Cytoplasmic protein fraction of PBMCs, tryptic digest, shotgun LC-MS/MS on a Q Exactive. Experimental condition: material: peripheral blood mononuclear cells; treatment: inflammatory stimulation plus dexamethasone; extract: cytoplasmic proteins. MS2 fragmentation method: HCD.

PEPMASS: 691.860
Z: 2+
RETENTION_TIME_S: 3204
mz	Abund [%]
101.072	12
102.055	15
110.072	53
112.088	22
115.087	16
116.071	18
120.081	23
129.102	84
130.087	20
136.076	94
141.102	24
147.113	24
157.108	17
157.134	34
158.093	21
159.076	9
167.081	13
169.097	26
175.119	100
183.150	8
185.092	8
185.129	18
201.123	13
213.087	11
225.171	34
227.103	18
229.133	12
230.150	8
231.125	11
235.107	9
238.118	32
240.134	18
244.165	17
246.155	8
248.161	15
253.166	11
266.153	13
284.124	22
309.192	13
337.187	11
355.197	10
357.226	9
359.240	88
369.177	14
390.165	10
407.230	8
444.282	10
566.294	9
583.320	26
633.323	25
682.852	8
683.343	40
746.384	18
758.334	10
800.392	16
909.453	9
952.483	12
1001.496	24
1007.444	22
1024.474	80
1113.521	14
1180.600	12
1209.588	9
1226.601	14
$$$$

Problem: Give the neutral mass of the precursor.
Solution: Result 1381.705 Da; calc: (m/z − 1.00728) × 2.

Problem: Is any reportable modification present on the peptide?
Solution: The answer is no.

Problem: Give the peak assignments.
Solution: 175.119 (y1 +R), 246.155 (y2 +A), 359.240 (y3 +L), 800.392 (y6 +YYD), 1113.521 (y9 +SPE), 1226.601 (y10 +L), 357.226 (b3 +RLS), 583.320 (b5 +PE), 746.384 (b6 +Y), 909.453 (b7 +Y), 1024.474 (b8 +D), 157.108 (y1-H2O), 158.093 (y1-NH3), 229.133 (y2-NH3), 1209.588 (y10-NH3), 253.166 (b2-NH3), 566.294 (b5-NH3), 1007.444 (b8-NH3), 682.852 (parent-H2O^2), 683.343 (parent-NH3^2), 157.134 (internal-LA-CO), 167.081 (internal-SP-H2O), 185.092 (internal-SP), 185.129 (internal-LA), 201.123 (internal-LS), 227.103 (internal-PE), 390.165 (internal-PEY), 102.055 (Imm-E), 112.088 (Imm-R-NH3), 136.076 (Imm-Y)

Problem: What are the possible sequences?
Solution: RLSPEYYDLAR
Confidence: 99%

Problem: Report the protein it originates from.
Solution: Granulysin (GNLY, P22749), residues 23 to 33.

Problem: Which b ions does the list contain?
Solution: b3, b5, b6, b7 and b8.

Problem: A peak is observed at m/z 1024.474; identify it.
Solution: m/z 1024.474 represents b8, namely the first 8 residues (RLSPEYYD), charge 1+.

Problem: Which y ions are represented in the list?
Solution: y1, y2, y3, y6, y9 and y10.